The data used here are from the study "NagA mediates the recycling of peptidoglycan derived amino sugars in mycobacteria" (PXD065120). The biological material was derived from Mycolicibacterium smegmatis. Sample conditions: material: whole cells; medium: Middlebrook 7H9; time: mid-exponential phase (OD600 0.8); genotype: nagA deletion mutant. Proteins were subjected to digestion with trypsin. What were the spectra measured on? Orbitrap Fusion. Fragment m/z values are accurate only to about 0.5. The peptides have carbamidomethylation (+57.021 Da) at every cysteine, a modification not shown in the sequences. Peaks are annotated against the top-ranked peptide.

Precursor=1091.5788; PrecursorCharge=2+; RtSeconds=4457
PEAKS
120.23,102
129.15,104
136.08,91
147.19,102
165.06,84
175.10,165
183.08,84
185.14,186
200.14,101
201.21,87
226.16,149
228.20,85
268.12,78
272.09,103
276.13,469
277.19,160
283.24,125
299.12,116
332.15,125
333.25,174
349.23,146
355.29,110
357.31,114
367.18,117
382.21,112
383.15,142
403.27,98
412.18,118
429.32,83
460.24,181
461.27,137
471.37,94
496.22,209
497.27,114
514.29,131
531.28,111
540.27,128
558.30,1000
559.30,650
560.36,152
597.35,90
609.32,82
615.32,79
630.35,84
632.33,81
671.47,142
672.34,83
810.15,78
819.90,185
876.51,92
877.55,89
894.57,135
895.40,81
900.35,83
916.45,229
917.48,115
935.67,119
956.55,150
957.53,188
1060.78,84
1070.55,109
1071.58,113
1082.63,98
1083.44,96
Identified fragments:
y1 +K: 147.19
y2 +E: 276.13
y3 +G: 333.25
y4 +Q: 461.27
y5 +P: 558.30
y6 +I: 671.47
y10: 1070.55
b2 +AL: 185.14
b3 +F: 332.15
b4 +Q: 460.24
b6 +VA: 630.35
y1-18: 129.15
y5-18: 540.27
a5: 531.28
y9 or b9: 956.55
precursor-18^2+: 1082.63
imm. F: 120.23
Suggested sequence: ALFQVATPQGVNPSTIPQGEK
ID confidence: 0.99
Calculated monoisotopic mass: 2181.1430 Da; Mass error: +0.0 ppm; Bonds covered: 11 of 20; Protein match: MPT63-like domain-containing protein (MSMEI_5264, I7G7L1); Protein positions: 110-130; Measured neutral mass: 2181.143 Da